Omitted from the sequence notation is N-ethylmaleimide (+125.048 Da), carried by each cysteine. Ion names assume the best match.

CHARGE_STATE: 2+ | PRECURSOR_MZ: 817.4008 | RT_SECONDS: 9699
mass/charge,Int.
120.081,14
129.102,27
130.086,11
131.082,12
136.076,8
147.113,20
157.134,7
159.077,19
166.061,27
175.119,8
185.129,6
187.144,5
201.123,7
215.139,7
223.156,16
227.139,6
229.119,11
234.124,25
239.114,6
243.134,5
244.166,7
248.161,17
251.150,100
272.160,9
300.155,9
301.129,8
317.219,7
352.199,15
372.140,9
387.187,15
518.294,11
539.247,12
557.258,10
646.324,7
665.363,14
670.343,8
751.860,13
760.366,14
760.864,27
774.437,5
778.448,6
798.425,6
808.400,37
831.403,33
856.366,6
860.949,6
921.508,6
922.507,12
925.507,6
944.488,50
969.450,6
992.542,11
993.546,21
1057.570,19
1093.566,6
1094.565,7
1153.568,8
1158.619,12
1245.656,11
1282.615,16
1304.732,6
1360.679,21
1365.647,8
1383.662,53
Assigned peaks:
mz,ion
147.113,y_1 +K
248.161,y_2 +T
518.294,y_5 +GNV
665.363,y_6 +F
778.448,y_7 +I
925.507,y_8 +F
1153.568,y_9 +C
1282.615,y_10 +E
1383.662,y_11 +T
760.864,y_12²⁺ +H
251.150,b_2 +LH
352.199,b_3 +T
856.366,b_6 +ECF
969.450,b_7 +I
129.102,y_1-H2O
130.086,y_1-NH3
1365.647,y_11-H2O
751.860,y_12-H2O²⁺
223.156,a_2
808.400,precursor-H2O²⁺
201.123,int(VT)
239.114,int(HT)
120.081,imm(F)
Proposed sequence: LHTECFIFGNVTK [0.90]
Modified residues: only the fixed ones; Formula: C75H112N18O21S; Mass error: -6.1 ppm; Bond coverage: 10 of 12
Likely interfering peptide: SAIDSTILANTCAVK, 2+, precursor 816.42. Ions: b_2 159.077, b_3 272.160, y_3 317.219, b_4 387.187, y_5 646.324, y_6 760.366, y_7 831.403, y_8 944.488, y_9 1057.570, y_10 1158.619, y_11 1245.656, y_12 1360.679

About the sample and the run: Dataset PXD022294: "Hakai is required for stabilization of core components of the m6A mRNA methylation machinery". Organism: Drosophila melanogaster. Conditions of this sample: strain: S2R+; material: cells; genotype: control knockdown (lacZ dsRNA). The enzyme used for digestion was trypsin. Run on Q Exactive Plus, fragmented with HCD.